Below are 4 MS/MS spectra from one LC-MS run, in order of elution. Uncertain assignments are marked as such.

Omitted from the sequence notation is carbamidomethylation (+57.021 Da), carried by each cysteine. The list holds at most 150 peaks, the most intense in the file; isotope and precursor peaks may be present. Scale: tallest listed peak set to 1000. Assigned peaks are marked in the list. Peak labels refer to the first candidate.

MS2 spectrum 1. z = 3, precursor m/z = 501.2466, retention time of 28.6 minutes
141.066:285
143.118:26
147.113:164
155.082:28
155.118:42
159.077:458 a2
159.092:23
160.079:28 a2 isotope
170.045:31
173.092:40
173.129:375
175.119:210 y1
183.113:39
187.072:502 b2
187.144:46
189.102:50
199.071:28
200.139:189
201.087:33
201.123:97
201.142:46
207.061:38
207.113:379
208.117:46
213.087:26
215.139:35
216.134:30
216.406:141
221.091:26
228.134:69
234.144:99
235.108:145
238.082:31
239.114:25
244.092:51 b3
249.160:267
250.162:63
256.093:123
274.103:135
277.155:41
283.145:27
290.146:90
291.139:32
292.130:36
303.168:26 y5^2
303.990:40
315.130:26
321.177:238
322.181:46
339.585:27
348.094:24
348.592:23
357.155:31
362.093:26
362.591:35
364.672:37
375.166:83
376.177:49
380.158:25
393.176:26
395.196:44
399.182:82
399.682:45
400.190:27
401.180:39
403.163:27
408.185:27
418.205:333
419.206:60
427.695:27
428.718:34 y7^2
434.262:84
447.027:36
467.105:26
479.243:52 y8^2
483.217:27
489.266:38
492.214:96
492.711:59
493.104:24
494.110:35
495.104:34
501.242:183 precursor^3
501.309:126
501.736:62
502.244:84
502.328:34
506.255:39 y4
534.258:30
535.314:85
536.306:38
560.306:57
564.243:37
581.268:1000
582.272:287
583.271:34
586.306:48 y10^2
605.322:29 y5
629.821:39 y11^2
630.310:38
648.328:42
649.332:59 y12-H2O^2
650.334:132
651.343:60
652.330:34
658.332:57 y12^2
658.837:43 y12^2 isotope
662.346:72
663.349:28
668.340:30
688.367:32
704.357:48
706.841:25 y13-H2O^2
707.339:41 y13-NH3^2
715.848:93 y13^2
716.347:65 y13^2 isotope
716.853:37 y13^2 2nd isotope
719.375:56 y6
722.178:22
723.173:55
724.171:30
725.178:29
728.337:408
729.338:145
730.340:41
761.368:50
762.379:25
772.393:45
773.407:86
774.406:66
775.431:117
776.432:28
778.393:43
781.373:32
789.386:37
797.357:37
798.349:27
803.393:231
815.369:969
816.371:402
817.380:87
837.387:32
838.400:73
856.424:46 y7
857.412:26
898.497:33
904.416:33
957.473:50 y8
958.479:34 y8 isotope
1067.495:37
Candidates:
1) ADGSTITHNVETTR | moderate

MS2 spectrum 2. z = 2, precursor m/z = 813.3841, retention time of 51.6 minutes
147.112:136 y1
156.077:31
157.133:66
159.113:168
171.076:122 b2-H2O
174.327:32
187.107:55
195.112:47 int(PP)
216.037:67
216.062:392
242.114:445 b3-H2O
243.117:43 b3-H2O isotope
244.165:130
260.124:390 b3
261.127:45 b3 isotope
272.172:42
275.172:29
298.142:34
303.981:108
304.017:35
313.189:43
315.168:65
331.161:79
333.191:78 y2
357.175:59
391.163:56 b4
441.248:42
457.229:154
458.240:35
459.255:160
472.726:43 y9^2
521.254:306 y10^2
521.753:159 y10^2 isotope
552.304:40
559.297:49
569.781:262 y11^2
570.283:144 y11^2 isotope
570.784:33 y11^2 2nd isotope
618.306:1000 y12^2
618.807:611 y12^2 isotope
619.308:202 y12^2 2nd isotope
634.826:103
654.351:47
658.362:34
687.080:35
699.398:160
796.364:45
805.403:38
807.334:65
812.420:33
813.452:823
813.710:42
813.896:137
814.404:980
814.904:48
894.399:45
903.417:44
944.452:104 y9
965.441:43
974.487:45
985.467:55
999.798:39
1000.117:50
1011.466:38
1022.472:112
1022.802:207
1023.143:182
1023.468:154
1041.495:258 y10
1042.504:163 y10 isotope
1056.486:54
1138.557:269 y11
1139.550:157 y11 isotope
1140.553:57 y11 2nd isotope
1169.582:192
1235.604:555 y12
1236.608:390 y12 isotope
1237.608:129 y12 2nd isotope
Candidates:
1) STAMPPPPGSSGPEWK | very high

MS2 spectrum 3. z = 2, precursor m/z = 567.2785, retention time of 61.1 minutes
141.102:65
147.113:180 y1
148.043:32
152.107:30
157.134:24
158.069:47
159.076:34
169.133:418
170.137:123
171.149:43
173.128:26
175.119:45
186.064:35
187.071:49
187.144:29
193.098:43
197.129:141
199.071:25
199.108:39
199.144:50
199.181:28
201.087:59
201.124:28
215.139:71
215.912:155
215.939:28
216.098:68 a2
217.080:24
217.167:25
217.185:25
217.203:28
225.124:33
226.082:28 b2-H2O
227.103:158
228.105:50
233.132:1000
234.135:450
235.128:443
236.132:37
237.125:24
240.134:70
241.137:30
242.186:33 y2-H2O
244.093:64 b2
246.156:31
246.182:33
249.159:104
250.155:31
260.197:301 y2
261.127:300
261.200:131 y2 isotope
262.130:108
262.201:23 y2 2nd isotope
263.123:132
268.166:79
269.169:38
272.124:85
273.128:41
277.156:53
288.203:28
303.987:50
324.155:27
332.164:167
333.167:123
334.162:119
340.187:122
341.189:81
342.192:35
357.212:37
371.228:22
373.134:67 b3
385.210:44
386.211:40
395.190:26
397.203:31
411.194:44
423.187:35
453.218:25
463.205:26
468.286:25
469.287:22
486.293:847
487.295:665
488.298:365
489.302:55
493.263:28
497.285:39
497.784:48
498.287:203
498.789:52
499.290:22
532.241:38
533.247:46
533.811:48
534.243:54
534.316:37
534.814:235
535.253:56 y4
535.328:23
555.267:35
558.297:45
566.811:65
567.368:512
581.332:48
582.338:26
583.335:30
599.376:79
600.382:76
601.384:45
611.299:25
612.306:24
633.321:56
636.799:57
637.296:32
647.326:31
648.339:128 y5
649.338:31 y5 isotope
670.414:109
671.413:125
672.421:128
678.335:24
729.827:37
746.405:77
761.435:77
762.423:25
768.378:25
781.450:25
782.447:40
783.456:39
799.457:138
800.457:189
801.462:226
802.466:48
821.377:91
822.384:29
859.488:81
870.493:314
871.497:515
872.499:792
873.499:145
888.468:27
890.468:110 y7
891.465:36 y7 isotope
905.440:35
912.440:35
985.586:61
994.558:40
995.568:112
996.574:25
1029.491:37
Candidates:
1) NEEILN(deam)CLK | moderate

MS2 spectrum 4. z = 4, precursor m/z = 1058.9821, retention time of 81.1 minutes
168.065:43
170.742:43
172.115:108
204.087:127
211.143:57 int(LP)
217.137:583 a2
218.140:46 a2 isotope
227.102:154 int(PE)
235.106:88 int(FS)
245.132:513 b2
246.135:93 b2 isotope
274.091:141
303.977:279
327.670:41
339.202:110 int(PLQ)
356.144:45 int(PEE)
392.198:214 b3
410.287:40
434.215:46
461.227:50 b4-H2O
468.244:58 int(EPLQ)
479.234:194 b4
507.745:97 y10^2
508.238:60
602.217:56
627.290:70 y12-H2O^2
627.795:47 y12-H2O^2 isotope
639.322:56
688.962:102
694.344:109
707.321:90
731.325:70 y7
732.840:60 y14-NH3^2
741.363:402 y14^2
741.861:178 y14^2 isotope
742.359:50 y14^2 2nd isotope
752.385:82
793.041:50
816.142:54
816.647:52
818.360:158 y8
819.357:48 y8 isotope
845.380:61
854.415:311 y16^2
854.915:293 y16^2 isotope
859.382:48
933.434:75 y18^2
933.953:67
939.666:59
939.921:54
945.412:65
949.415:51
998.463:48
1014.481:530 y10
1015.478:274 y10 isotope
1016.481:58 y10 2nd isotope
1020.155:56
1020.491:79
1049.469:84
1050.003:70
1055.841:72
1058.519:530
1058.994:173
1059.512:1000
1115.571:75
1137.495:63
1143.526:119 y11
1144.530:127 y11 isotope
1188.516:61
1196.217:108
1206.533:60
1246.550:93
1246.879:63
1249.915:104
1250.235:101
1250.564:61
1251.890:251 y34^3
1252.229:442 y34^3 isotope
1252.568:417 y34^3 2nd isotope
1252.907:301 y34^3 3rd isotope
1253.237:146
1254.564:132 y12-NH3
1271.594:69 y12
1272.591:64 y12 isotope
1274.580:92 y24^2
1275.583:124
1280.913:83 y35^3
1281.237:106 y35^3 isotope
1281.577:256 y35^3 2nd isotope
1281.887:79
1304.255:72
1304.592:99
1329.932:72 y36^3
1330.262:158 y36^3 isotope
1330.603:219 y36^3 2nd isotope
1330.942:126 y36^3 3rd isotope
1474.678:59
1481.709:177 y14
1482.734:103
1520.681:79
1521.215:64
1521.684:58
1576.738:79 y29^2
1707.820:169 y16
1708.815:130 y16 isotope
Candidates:
1) MLFSPEEMDLPHEQPQEAQEGTPEPLQEPVSSSESGHK with an M+1 precursor | high

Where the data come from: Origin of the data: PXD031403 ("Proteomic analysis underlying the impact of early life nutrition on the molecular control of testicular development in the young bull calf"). The sample comes from Bos taurus. Conditions of this sample: material: testes parenchyma. Proteolysis was carried out with trypsin. The measurements used Q Exactive as the mass spectrometer and HCD for fragmentation.